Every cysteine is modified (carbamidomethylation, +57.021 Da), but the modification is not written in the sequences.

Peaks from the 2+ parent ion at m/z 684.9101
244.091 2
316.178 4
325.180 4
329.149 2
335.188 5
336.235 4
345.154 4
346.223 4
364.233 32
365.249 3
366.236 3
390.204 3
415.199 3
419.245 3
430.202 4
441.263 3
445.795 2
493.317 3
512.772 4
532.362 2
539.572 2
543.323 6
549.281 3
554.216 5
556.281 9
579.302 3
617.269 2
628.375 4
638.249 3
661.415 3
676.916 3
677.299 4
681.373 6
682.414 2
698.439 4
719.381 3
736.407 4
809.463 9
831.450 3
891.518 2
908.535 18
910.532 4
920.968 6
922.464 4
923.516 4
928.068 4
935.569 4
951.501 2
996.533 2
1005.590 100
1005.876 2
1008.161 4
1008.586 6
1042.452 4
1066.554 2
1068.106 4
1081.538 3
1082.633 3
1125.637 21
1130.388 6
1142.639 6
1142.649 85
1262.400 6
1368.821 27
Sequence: LIHPVQFVFLR
Probability correct: 99%
Competing matches: nothing close
Backbone bonds with an ion: 5 of 10
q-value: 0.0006
Source protein: GDP-Man:Man(3)GlcNAc(2)-PP-Dol alpha-1,2-mannosyltransferase (ALG11, Q2TAA5)
Location: 124-134
Protein's organism: Homo sapiens
Residues the ladder does not order: Q6-R11
Fragment assignments: 336.235: a3; 346.223: b3-H2O; 364.233: b3; 628.375: y10^2+; 809.463: y6; 891.518: y7-NH3; 908.535: y7; 1005.590: y8; 1125.637: y9-NH3; 1142.649: y9; 1368.821: p

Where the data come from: Organism of origin: Homo sapiens. Digest: trypsin. Which instrument? timsTOF Pro. Peaks come from MaxQuant's processed lists, in which most multiply charged fragments are given as 1+.